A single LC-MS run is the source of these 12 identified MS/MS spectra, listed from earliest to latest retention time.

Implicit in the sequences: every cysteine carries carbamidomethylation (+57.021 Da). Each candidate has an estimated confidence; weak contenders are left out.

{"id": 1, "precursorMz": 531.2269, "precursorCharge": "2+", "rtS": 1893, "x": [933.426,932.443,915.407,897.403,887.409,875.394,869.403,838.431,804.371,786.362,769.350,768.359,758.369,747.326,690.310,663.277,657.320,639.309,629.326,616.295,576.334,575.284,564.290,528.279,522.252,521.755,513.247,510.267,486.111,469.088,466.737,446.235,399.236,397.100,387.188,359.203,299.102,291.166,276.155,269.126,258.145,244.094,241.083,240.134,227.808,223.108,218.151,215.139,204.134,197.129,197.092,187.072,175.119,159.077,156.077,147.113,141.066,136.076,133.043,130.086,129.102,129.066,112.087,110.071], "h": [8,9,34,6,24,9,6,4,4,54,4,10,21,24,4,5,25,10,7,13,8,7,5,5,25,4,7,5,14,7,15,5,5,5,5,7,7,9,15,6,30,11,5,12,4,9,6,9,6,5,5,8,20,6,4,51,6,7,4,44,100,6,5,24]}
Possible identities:
1) ADGAGDEAAER, probability 90%
Mods: none
Peak assignments: 175.119 y1 +R; 446.235 y4 +AAE; 575.284 y5 +E; 690.310 y6 +D; 747.326 y7 +G; 875.394 y9 +GA; 187.072 b2 +AD; 244.094 b3 +G; 159.077 a2; 112.087 imm. R-NH3

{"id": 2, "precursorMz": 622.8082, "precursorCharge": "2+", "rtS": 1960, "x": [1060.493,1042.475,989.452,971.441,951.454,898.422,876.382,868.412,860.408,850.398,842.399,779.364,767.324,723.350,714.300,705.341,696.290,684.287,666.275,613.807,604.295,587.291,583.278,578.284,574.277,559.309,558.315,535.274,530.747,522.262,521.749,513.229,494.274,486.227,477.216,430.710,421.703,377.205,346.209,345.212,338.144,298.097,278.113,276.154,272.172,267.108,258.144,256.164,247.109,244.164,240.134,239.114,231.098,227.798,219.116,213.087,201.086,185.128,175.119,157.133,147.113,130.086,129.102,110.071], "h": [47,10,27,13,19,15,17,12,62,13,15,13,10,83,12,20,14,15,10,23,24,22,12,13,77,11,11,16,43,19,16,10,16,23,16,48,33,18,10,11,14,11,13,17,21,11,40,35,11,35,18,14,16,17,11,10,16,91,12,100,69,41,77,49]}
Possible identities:
1) ALAEHTSSATEK, probability 99%
Mods: none
Peak assignments: 147.113 y1 +K; 276.154 y2 +E; 377.205 y3 +T; 535.274 y5 +SA; 723.350 y7 +TS; 860.408 y8 +H; 430.710 y8 2+; 989.452 y9 +E; 1060.493 y10 +A; 530.747 y10 2+; 587.291 y11 2+ +L; 185.128 b2 +AL; 256.164 b3 +A; 522.262 b5 +EH; 868.412 b9; 129.102 y1-H2O; 130.086 y1-NH3; 258.144 y2-H2O; 604.295 y6-H2O; 705.341 y7-H2O; 842.399 y8-H2O; 421.703 y8-H2O 2+; 971.441 y9-H2O; 486.227 y9-H2O 2+; 1042.475 y10-H2O; 521.749 y10-H2O 2+; 578.284 y11-H2O 2+; 779.364 b8-H2O; 850.398 b9-H2O; 951.454 b10-H2O; 157.133 a2; 494.274 a5; 613.807 parent-H2O 2+; 201.086 int AE; 213.087 int TE-H2O; 231.098 int TE; 239.114 int HT; 267.108 int EH; 338.144 int AEH; 110.071 imm. H

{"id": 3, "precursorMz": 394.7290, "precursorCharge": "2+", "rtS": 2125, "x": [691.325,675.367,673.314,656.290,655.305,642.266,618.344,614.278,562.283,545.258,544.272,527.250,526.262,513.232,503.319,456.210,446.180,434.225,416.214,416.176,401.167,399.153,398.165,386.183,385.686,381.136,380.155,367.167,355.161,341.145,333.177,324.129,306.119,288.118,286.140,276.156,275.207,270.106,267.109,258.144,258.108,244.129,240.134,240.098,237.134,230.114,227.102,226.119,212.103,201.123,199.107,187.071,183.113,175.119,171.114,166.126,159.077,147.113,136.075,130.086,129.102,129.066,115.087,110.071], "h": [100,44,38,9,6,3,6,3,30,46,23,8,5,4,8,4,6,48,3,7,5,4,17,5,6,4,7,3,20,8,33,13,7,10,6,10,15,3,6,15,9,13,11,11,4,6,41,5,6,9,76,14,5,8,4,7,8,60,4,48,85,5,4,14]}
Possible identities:
1) IIQTGEK, probability 90%
2) IGDLDKK, probability 5%
Different peptides fit this precursor.
Mods: none
Peak assignments (top candidate): 147.113 y1 +K; 276.156 y2 +E; 333.177 y3 +G; 434.225 y4 +T; 562.283 y5 +Q; 675.367 y6 +I; 129.102 y1-H2O; 130.086 y1-NH3; 258.144 y2-H2O; 416.214 y4-H2O; 544.272 y5-H2O; 545.258 y5-NH3; 270.106 int TGE-H2O; 288.118 int TGE; 416.176 int QTGE

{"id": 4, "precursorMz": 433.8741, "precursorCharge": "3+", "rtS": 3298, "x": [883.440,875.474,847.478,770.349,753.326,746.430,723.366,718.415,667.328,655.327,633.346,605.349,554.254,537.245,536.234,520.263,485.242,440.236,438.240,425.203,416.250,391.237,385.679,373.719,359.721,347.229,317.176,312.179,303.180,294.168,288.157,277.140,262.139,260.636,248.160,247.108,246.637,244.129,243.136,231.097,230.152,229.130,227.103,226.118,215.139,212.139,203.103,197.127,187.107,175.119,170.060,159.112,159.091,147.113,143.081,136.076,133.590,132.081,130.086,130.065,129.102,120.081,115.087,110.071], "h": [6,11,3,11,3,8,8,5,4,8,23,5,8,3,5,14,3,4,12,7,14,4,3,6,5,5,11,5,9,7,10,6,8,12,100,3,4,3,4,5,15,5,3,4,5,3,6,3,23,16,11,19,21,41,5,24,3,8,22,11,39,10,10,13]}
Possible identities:
1) WTELDTNQHR, probability 90%
Mods: none
Peak assignments: 175.119 y1 +R; 312.179 y2 +H; 440.236 y3 +Q; 655.327 y5 +TN; 770.349 y6 +D; 385.679 y6 2+; 883.440 y7 +L; 537.245 y4-NH3; 753.326 y6-NH3; 554.254 b9-H2O 2+; 110.071 imm. H; 159.091 imm. W
Probably mixed in: HRPELIEYDK [z=3] - 147.113 y1; 262.139 y2; 294.168 b2; 425.203 y3; 520.263 b4; 633.346 b5; 667.328 y5; 746.430 b6; 875.474 b7

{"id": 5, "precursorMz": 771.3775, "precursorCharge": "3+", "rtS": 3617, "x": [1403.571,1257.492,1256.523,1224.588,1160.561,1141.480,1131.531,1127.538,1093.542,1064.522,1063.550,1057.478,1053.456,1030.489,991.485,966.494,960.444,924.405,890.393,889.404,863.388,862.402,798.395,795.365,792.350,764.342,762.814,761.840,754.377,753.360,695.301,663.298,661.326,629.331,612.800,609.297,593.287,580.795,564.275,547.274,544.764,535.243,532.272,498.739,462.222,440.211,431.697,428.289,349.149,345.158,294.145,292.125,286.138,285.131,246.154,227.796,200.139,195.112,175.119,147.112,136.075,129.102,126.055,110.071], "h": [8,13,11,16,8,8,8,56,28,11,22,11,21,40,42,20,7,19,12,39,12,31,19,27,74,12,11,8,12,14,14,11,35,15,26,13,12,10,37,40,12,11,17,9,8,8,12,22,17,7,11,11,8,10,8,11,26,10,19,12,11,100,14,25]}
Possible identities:
1) AKPPPGGEQEPPPPAPQDVEM(ox)K, probability 90%
Mods: oxidation on M21
Peak assignments: 147.112 y1 +K; 294.145 y2 +M(ox); 862.402 y7; 431.697 y7 2+; 1030.489 y9 +PA; 1127.538 y10 +P; 564.275 y10 2+; 1224.588 y11 +P; 612.800 y11 2+; 661.326 y12 2+ +P; 200.139 b2 +AK; 246.154 b5 2+ +PPP; 991.485 b10; 544.764 b11 2+ +P; 593.287 b12 2+ +P; 129.102 y1-H2O; 798.395 y7-CH4SO; 966.494 y9-CH4SO; 532.272 y10-CH4SO 2+; 440.211 int PQDV

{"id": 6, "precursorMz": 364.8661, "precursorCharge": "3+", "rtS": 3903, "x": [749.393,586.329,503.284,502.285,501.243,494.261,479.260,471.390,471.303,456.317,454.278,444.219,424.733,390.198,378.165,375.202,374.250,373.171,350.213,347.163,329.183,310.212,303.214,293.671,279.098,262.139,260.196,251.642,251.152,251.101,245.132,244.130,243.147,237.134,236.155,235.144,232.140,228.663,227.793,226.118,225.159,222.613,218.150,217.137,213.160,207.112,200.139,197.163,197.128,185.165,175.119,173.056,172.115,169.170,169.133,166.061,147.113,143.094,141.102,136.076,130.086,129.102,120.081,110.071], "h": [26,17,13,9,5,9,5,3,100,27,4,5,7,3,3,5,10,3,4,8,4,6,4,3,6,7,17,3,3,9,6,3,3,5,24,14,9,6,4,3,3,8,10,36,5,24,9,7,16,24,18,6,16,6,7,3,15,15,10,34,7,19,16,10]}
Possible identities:
1) MLVYDPAKR, probability 99%
Mods: none
Peak assignments: 175.119 y1 +R; 303.214 y2 +K; 374.250 y3 +A; 471.303 y4 +P; 236.155 y4 2+; 586.329 y5 +D; 293.671 y5 2+; 749.393 y6 +Y; 375.202 y6 2+; 424.733 y7 2+ +V; 245.132 b2 +ML; 454.278 y4-NH3; 217.137 a2; 185.165 int LV-CO; 200.139 int AK; 213.160 int LV; 251.101 int YD-CO; 279.098 int YD; 378.165 int VYD; 136.076 imm. Y

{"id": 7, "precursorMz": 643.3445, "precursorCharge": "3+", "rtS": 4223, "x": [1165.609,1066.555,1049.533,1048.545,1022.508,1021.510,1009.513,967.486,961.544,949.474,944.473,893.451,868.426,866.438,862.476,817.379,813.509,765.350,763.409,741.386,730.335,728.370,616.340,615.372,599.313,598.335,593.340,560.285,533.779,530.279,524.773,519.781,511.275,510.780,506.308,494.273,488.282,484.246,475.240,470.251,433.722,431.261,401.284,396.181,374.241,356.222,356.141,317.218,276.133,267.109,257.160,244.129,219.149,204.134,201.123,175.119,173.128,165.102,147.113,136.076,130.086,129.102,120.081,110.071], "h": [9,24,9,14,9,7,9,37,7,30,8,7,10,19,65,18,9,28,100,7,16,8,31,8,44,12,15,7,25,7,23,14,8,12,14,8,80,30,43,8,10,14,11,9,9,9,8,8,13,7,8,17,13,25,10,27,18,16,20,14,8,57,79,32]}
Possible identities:
1) VKHEVSGETVVFQGGGLGK, probability 99%
Mods: none
Peak assignments: 147.113 y1 +K; 204.134 y2 +G; 317.218 y3 +L; 374.241 y4 +G; 431.261 y5 +G; 488.282 y6 +G; 616.340 y7 +Q; 763.409 y8 +F; 862.476 y9 +V; 961.544 y10 +V; 494.273 b4; 593.340 b5 +V; 866.438 b8 +SGE; 433.722 b8 2+; 967.486 b9 +T; 484.246 b9 2+; 1066.555 b10 +V; 533.779 b10 2+; 1165.609 b11 +V; 129.102 y1-H2O; 130.086 y1-NH3; 599.313 y7-NH3; 949.474 b9-H2O; 475.240 b9-H2O 2+; 1048.545 b10-H2O; 1049.533 b10-NH3; 524.773 b10-H2O 2+; 173.128 int TV-CO; 201.123 int TV; 244.129 int VSG; 267.109 int HE; 276.133 int FQ; 110.071 imm. H; 120.081 imm. F

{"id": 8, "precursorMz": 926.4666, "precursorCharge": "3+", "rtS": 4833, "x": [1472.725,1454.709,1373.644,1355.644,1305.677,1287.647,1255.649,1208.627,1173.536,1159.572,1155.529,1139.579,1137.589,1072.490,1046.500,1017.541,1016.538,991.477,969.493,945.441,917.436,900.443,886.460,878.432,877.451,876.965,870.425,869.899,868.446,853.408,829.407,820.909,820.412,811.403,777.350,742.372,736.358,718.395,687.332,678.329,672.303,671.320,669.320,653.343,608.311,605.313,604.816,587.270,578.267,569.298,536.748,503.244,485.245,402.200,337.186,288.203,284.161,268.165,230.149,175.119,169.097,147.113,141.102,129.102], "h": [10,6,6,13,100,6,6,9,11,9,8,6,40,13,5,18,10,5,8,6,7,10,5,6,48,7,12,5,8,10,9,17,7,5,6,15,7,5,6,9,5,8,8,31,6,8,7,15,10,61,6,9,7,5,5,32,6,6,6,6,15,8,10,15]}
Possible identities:
1) TKGDTPASAAGDTLSVPAPAVQHEDTIK, probability 99%
Mods: none
Peak assignments: 147.113 y1 +K; 605.313 y5; 742.372 y6 +H; 870.425 y7 +Q; 969.493 y8 +V; 1137.589 y10 +PA; 569.298 y10 2+; 1208.627 y11 +A; 604.816 y11 2+; 1305.677 y12 +P; 653.343 y12 2+; 230.149 b2 +TK; 402.200 b4 +GD; 503.244 b5 +T; 829.407 b9; 900.443 b10 +A; 1072.490 b12 +GD; 536.748 b12 2+; 1173.536 b13 +T; 587.270 b13 2+; 1373.644 b15 +LS; 687.332 b15 2+; 1472.725 b16 +V; 820.909 b18 2+ +PA; 129.102 y1-H2O; 853.408 y7-NH3; 1155.529 b13-H2O; 578.267 b13-H2O 2+; 1355.644 b15-H2O; 678.329 b15-H2O 2+; 1454.709 b16-H2O; 141.102 int PA-CO; 169.097 int PA; 268.165 int VPA; 284.161 int SVP; 337.186 int PAPA

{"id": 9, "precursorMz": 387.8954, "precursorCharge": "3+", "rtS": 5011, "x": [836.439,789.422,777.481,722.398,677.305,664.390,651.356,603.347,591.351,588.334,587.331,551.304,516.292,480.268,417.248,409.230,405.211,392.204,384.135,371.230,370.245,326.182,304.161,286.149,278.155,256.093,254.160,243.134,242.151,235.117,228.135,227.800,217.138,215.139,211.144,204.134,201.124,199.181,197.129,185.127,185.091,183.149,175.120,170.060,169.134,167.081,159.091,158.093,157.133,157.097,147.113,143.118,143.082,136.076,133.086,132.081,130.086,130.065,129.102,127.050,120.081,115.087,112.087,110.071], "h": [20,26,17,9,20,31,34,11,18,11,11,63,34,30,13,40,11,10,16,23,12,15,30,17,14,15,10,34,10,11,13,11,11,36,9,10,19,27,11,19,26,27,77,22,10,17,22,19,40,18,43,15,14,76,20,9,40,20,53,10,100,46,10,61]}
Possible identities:
1) AALELLAAPHR, probability 99%
Mods: none
Peak assignments: 175.120 y1 +R; 409.230 y3 +PH; 480.268 y4 +A; 551.304 y5 +A; 664.390 y6 +L; 777.481 y7 +L; 143.082 b2 +AA; 158.093 y1-NH3; 392.204 y3-NH3; 115.087 a2; 110.071 imm. H; 112.087 imm. R-NH3

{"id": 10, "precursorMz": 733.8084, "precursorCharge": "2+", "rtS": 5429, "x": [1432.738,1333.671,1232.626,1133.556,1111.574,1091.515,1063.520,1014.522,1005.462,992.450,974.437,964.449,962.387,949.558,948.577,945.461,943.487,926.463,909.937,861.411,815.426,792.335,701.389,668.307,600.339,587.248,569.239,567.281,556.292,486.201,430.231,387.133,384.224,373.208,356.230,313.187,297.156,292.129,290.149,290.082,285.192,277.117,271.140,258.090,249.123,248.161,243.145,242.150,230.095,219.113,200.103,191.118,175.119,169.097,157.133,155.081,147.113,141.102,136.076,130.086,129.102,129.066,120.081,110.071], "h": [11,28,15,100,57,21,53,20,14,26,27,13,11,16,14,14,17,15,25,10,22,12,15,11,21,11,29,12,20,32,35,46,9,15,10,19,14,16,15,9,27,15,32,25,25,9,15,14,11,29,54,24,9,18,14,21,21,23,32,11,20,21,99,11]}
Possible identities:
1) FEEVDFTCEYK, probability 90%
Mods: only the fixed ones
Peak assignments: 147.113 y1 +K; 962.387 y7; 277.117 b2 +FE; 129.102 y1-H2O; 130.086 y1-NH3; 587.248 y9-NH3 2+; 249.123 a2; 120.081 imm. F; 136.076 imm. Y

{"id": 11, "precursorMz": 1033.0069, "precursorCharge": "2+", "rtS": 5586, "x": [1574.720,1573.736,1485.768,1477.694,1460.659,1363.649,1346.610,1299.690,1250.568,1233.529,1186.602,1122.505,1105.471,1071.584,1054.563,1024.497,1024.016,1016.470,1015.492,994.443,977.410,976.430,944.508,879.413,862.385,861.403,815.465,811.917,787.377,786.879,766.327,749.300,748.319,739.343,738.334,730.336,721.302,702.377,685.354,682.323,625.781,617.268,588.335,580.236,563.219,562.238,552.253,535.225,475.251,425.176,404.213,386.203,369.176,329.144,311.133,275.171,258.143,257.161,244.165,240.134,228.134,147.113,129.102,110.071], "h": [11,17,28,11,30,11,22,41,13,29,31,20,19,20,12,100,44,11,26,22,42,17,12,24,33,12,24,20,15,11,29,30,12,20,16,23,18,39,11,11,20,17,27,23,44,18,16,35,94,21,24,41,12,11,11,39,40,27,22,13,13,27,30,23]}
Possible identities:
1) QAQDHWLDQQLNIAEQK, probability 99%
Mods: none
Peak assignments: 147.113 y1 +K; 275.171 y2 +Q; 404.213 y3 +E; 475.251 y4 +A; 588.335 y5 +I; 702.377 y6 +N; 815.465 y7 +L; 1071.584 y9 +QQ; 1186.602 y10 +D; 1299.690 y11 +L; 1485.768 y12 +W; 811.917 y13 2+ +H; 766.327 b6; 879.413 b7 +L; 994.443 b8 +D; 1122.505 b9 +Q; 1250.568 b10 +Q; 625.781 b10 2+; 1363.649 b11 +L; 682.323 b11 2+; 1477.694 b12 +N; 739.343 b12 2+; 129.102 y1-H2O; 257.161 y2-H2O; 258.143 y2-NH3; 386.203 y3-H2O; 685.354 y6-NH3; 1054.563 y9-NH3; 311.133 b3-NH3; 425.176 b4-H2O; 562.238 b5-H2O; 563.219 b5-NH3; 748.319 b6-H2O; 749.300 b6-NH3; 861.403 b7-H2O; 862.385 b7-NH3; 976.430 b8-H2O; 977.410 b8-NH3; 1105.471 b9-NH3; 1233.529 b10-NH3; 617.268 b10-NH3 2+; 1346.610 b11-NH3; 1460.659 b12-NH3; 730.336 b12-H2O 2+; 1573.736 b13-NH3; 786.879 b13-H2O 2+; 787.377 b13-NH3 2+; 738.334 a6; 1024.016 parent-H2O 2+; 1024.497 parent-NH3 2+; 228.134 int LN; 329.144 int AEQ; 552.253 int DHWL; 110.071 imm. H

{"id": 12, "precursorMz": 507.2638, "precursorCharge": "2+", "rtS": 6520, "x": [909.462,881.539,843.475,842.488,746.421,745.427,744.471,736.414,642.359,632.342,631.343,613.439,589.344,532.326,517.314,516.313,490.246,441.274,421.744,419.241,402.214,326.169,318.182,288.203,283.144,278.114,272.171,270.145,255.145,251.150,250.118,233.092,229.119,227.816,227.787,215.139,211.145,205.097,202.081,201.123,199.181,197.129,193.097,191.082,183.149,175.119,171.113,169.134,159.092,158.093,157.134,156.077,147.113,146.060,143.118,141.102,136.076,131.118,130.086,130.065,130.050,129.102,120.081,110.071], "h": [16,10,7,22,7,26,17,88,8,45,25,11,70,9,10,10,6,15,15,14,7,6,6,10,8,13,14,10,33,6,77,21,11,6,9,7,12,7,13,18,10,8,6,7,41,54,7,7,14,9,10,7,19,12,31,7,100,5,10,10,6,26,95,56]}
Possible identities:
1) NYFGLFPR, probability 99%
Mods: none
Peak assignments: 175.119 y1 +R; 272.171 y2 +P; 419.241 y3 +F; 532.326 y4 +L; 589.344 y5 +G; 736.414 y6 +F; 278.114 b2 +NY; 158.093 y1-NH3; 255.145 y2-NH3; 402.214 y3-NH3; 250.118 a2; 143.118 int GL-CO; 171.113 int GL; 205.097 int FG; 318.182 int FGL; 120.081 imm. F; 136.076 imm. Y

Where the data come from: The sample comes from Mus musculus. Digested with trypsin. MS/MS on Orbitrap Exploris 480, fragmentation by HCD.